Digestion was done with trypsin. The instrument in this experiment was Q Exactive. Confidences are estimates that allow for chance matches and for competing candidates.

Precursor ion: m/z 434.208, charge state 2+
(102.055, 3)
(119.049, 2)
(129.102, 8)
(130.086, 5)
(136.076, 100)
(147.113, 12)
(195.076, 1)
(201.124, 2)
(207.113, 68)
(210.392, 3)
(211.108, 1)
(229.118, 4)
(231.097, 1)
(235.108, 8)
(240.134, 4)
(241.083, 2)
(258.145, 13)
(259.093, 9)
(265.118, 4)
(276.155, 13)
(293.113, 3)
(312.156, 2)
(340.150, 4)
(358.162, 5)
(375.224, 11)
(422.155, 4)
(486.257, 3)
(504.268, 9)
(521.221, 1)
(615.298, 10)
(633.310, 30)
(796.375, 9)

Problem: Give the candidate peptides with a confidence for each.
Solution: AYEEVEK
Estimated confidence: 0.99

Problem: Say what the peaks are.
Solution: imm(E) 102.055, y1-H2O 129.102, y1-NH3 130.086, imm(Y) 136.076, y1 147.113, int EV-CO 201.124, a2 207.113, int EV-H2O 211.108, int EV 229.118, int EE-CO 231.097, b2 235.108, int EE-H2O 241.083, y2-H2O 258.145, int EE 259.093, int YE-CO 265.118, y2 276.155, int YE 293.113, int EEV-H2O 340.150, int EEV 358.162, y3 375.224, int YEE 422.155, y4-H2O 486.257, y4 504.268, int YEEV 521.221, y5-H2O 615.298, y5 633.310, y6 796.375

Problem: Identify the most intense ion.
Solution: The peak at m/z 136.076 belongs to imm(Y), i.e. the immonium ion of tyrosine.

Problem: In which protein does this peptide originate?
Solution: Sucrose-6-phosphate hydrolase (sacA, P07819), residues 12 to 18.